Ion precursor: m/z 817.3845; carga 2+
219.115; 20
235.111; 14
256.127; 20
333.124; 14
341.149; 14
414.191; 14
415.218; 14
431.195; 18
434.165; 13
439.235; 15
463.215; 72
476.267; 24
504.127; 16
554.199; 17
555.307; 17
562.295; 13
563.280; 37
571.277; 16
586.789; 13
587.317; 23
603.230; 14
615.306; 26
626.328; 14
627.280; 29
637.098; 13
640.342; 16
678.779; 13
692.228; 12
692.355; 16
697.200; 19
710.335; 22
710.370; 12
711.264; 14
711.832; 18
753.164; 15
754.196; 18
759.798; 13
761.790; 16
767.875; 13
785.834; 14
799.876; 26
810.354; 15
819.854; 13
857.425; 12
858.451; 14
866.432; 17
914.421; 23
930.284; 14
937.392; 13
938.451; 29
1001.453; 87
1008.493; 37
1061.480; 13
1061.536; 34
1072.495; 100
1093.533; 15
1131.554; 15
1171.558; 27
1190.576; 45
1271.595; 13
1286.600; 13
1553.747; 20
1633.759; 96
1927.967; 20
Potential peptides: {"FSLDVASGM[Oxidation]AYLESK": "99%"}
Elemental formula: C72H112N16O25S
Calculated mass: 1632.7705 Da
Bond coverage: 9 of 14
Source protein: Tyrosine-protein kinase (FER, E1BNE0)
Taxon: Bos taurus
Residues whose order the peaks leave open: F1-S2, G8-M9, A10-Y11, E13-K15
Marked peaks: y4 at 476.267, y6 +AY at 710.370, y8 +GM[Oxidation] at 914.421, y9 +S at 1001.453, y10 +A at 1072.495, y11 +V at 1171.558, y12 +D at 1286.600, b2 +FS at 235.111, b4 +LD at 463.215, b5 +V at 562.295, b12 at 1271.595, y6-18 at 692.355, y10-64 at 1008.493, b6-18 at 615.306, internal-SLDV at 415.218

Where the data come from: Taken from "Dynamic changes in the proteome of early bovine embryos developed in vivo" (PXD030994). Origin (species): Bos taurus. Recorded for this sample: strain: Holstein (donor dams); material: pooled embryos; setting: developed in vivo; time: 8-12 cell stage. Peptides were produced with trypsin as the protease. Data were collected on timsTOF Pro.